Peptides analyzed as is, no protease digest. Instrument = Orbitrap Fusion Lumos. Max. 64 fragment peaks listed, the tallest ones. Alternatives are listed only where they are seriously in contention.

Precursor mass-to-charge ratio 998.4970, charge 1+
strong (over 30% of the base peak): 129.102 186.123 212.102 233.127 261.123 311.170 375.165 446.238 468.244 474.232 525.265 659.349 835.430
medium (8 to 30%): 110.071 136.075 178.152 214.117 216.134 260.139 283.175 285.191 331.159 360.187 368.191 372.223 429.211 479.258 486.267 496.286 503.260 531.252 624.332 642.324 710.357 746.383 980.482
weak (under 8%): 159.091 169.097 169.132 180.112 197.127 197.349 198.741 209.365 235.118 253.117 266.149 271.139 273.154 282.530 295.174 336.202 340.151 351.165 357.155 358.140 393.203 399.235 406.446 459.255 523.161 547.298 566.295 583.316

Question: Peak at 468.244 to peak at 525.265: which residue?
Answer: Gap: 57.021 | Match: glycine (G) | Residue mass: 57.021

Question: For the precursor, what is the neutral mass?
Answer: Neutral mass = 1 × (m/z − 1.00728) = 997.490 Da.

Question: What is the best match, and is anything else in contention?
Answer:
  YPNVGKSSF 99%

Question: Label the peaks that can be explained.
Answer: 253.117 (y2), 340.151 (y3), 468.244 (y4), 525.265 (y5), 624.332 (y6), 835.430 (y8), 261.123 (b2), 375.165 (b3), 474.232 (b4), 531.252 (b5), 659.349 (b6), 746.383 (b7), 642.324 (b6-NH3), 233.127 (a2), 446.238 (a4), 503.260 (a5), 980.482 (p-H2O), 186.123 (int GK), 212.102 (int PN), 214.117 (int NV), 216.134 (int KS), 271.139 (int NVG), 273.154 (int GKS), 285.191 (int VGK), 311.170 (int PNV), 360.187 (int GKSS), 368.191 (int PNVG), 372.223 (int VGKS), 399.235 (int NVGK), 496.286 (int PNVGK), 583.316 (int PNVGKS), 136.075 (imm Y)